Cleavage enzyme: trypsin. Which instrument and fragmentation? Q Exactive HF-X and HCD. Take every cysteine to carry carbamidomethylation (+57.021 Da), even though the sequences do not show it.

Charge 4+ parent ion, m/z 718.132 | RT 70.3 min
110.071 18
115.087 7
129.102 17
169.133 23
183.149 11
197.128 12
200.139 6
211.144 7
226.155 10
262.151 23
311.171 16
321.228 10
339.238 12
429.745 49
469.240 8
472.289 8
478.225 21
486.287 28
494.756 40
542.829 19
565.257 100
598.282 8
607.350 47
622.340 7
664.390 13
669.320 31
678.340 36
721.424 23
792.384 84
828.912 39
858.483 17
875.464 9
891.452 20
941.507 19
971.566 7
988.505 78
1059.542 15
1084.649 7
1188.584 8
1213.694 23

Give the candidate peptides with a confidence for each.
KPLPDAVHILEPK[GG]EEAPVNISSESR
ID confidence: almost certain

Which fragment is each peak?
- y5, 565.26
- y7, 792.38
- y9, 988.51
- b8²⁺, 429.75
- b11²⁺, 607.35
- y9²⁺, 494.76
- y14²⁺, 828.91
- y6, 678.34
- PK[GG]EEA internal, 669.32
- b9²⁺, 486.29
- y2, 262.15
- b7, 721.42
- b11, 1213.69
- PV-CO internal, 169.13
- y4, 478.23
- y8, 891.45
- b16²⁺, 941.51
- b10²⁺, 542.83
- immonium H, 110.07
- b8, 858.48
- PVN internal, 311.17
- y10, 1059.54
- b3, 339.24
- PV internal, 197.13
- PL-CO internal, 183.15
- b3-H2O, 321.23
- b2, 226.16
- EPK[GG]E internal, 598.28
- EPK[GG] internal, 469.24
- y11, 1188.58
- b10, 1084.65
- b9, 971.57
- PL internal, 211.14

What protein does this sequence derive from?
40S ribosomal protein S3 (A0A0F7SFI7), residues 206 to 230.

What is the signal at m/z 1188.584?
m/z 1188.584 is labelled y11, which refers to the last 11 residues (EAPVNISSESR), charge 1+.

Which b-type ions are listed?
b2, b3, b7, b8, b9, b10, b11 and b16.